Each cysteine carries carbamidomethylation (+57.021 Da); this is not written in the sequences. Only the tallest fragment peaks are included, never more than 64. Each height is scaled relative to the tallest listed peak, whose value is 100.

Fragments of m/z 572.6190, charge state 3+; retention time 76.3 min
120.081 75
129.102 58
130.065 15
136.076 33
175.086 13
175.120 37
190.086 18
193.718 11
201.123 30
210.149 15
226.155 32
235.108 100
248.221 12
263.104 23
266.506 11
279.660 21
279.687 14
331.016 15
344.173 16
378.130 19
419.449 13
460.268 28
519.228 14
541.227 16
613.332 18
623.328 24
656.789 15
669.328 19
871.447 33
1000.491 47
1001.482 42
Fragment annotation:
y1: 175.120
y3: 460.268
y4: 623.328
y6: 871.447
y7: 1000.491
b2: 263.104
b3: 378.130
y2-NH3: 344.173
b11-H2O^2+: 669.328
a2: 235.108
int. PK: 226.155
int. EFTY: 541.227
immonium F: 120.081
immonium Y: 136.076
Top hit: DFDIPKEFTYVWR
Probability correct: 99%
Lower-ranked matches: none found
Monoisotopic mass: 1714.8355 Da
Backbone bonds with an ion: 7 of 12
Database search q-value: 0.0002

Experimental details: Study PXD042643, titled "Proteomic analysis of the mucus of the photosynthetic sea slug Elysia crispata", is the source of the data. Derived from Elysia crispata. Sample conditions: material: mucus; time: adult. The peptides come from proteins digested with trypsin. Measured on Q Exactive (HCD).